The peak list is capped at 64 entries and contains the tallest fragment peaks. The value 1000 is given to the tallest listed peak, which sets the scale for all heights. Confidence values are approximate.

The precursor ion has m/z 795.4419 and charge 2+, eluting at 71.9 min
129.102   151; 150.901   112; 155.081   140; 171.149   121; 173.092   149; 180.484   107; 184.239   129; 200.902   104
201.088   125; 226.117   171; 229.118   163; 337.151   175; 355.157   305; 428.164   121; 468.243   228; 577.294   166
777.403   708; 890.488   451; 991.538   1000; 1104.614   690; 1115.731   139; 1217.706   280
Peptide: EAATLLTLSITTEAR
ID confidence: 0.99
Mods: none; Calculated monoisotopic mass: 1588.8672 Da; Explained intensity: 72%; Cleavages seen: 7 of 14; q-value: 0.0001; From protein: Stress response protein Rds1 (ASPBRDRAFT_237071, A0A1L9V084); Organism: Aspergillus brasiliensis; Observed mass: 1588.869 Da
Assignments:
577.294  y(5)
777.403  y(7)
890.488  y(8)
991.538  y(9)
1104.614  y(10)
1217.706  y(11)
201.088  b(2)
355.157  b(4)-18
468.243  b(5)-18
173.092  a(2)

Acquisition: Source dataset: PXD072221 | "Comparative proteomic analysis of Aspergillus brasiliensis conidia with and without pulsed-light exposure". Species: Aspergillus brasiliensis CBS 101740. Sample details: strain: CBS 101740; material: conidia; treatment: pulsed light; dose: 1.24 J/cm2. Digested with trypsin. The mass spectrometer used for acquisition was Q Exactive HF.